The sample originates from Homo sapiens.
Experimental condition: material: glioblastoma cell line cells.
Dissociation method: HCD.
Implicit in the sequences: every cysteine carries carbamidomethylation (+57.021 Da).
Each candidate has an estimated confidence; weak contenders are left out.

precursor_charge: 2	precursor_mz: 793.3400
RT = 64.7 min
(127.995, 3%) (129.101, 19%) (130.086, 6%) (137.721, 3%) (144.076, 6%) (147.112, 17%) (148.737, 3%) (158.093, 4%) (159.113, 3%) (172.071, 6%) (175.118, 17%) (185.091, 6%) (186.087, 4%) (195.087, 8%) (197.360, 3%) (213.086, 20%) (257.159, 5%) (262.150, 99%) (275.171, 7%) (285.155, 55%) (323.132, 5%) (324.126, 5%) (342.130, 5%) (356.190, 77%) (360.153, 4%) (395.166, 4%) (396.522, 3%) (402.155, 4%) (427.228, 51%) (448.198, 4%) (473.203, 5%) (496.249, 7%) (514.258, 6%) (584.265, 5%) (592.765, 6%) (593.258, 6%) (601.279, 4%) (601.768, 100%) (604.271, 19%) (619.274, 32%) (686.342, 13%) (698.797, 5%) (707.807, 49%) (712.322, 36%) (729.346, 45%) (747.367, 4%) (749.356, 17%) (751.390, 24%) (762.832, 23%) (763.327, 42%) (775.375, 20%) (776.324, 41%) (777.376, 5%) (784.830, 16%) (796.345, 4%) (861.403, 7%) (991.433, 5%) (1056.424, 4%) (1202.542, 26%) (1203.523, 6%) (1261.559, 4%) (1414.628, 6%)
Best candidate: [Carbamyl]-QPDPDENKPMEDK - 99%
PTMs: carbamylation on the N-terminus; Elemental formula: C64H100N18O27S; Mass error: -4.5 ppm; Bonds covered: 6 of 12; Protein match: Calpastatin (CAST, P20810); Neutral mass: 1584.665 Da; Order taken from the database: P2-D3, P4-E6, P9-D12
Explained peaks: {"129.101": "y1-H2O", "130.086": "y1-NH3", "144.076": "a1", "147.112": "y1", "172.071": "b1", "342.130": "internal PDE", "584.265": "internal PDENK", "592.765": "y10-H2O(2+)", "593.258": "y10-NH3(2+)", "601.768": "y10(2+)", "619.274": "y5", "698.797": "y12-H2O(2+)", "707.807": "y12(2+)", "747.367": "y6", "784.830": "precursor-NH3(2+)", "861.403": "y7"}